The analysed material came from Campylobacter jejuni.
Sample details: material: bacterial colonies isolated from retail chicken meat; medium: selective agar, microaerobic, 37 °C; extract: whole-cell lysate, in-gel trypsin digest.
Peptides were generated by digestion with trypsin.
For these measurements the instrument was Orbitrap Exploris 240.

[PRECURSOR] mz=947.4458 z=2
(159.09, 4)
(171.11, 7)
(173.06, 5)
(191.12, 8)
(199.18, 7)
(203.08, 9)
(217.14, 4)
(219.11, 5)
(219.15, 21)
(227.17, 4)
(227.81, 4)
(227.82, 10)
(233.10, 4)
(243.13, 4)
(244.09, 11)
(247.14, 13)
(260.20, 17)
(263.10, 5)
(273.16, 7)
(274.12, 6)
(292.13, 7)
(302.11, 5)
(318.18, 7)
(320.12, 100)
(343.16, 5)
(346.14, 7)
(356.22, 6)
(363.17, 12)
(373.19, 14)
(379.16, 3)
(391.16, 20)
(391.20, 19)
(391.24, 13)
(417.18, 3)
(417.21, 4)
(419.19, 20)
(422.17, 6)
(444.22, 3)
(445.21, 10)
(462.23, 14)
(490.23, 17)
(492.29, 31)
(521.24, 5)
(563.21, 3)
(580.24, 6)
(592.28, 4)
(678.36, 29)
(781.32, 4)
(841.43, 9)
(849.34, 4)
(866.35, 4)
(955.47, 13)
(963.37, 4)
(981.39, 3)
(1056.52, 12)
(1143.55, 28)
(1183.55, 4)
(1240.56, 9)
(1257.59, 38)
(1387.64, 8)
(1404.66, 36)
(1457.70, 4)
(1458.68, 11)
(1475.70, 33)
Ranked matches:
1. GDFVAFNSTNYWTMIK [secure]
Calculated monoisotopic mass: 1892.8767 Da
Precursor error: +0.2 ppm
Share of listed intensity explained: 74%
Cleavages seen: 13 of 15
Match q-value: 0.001
Neutral mass: 1892.877 Da
Residues the ladder does not order: G1-D2, I15-K16
Peaks accounted for:
(159.09, 4) immonium W
(171.11, 7) int(VA)
(173.06, 5) b2
(191.12, 8) int(AF-28)
(199.18, 7) unassigned
(203.08, 9) unassigned
(217.14, 4) unassigned
(219.11, 5) int(AF)
(219.15, 21) int(FV-28)
(227.17, 4) unassigned
(227.81, 4) unassigned
(227.82, 10) unassigned
(233.10, 4) int(TM)
(243.13, 4) unassigned
(244.09, 11) unassigned
(247.14, 13) int(FV)
(260.20, 17) y2
(263.10, 5) int(DF)
(273.16, 7) unassigned
(274.12, 6) unassigned
(292.13, 7) a3
(302.11, 5) b3-18
(318.18, 7) int(FVA)
(320.12, 100) b3
(343.16, 5) unassigned
(346.14, 7) unassigned
(356.22, 6) unassigned
(363.17, 12) unassigned
(373.19, 14) unassigned
(379.16, 3) int(TNY)
(391.16, 20) unassigned
(391.20, 19) a4
(391.24, 13) y3
(417.18, 3) int(NSTN)
(417.21, 4) unassigned
(419.19, 20) b4
(422.17, 6) unassigned
(444.22, 3) unassigned
(445.21, 10) unassigned
(462.23, 14) a5
(490.23, 17) b5
(492.29, 31) y4
(521.24, 5) unassigned
(563.21, 3) unassigned
(580.24, 6) unassigned
(592.28, 4) unassigned
(678.36, 29) y5
(781.32, 4) unassigned
(841.43, 9) y6
(849.34, 4) unassigned
(866.35, 4) unassigned
(955.47, 13) y7
(963.37, 4) unassigned
(981.39, 3) unassigned
(1056.52, 12) y8
(1143.55, 28) y9
(1183.55, 4) unassigned
(1240.56, 9) y10-17
(1257.59, 38) y10
(1387.64, 8) y11-17
(1404.66, 36) y11
(1457.70, 4) y12-18
(1458.68, 11) y12-17
(1475.70, 33) y12